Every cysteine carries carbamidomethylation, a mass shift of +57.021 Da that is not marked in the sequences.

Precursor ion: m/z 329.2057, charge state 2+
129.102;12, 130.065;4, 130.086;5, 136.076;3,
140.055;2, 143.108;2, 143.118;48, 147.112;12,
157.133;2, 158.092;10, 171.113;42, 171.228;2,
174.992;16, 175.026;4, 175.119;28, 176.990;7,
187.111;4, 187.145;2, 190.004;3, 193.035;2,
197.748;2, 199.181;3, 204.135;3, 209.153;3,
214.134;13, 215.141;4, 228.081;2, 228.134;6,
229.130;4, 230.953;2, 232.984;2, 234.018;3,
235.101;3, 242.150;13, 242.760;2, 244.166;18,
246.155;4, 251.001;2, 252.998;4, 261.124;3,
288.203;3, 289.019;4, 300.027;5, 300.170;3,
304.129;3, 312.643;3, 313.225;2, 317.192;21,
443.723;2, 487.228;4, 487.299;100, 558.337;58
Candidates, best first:
1. VAAVAAR (95%)
Modifications: none | Formula: C28H52N10O8 | Theoretical neutral mass: 656.3970 Da | Matched intensity: 64% | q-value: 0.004 | Neutral mass: 656.397 Da
Peak annotations: 487.299 [y5] | 558.337 [y6] | 143.118 [a2] | 171.113 [b2] | 175.119 [y1] | 317.192 [y3] | 242.150 [b3] | 158.092 [y1-NH3] | 229.130 [y2-NH3] | 246.155 [y2] | 300.170 [y3-NH3]

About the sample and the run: Protein cleavage by trypsin. Run on Q Exactive Plus, fragmented with HCD.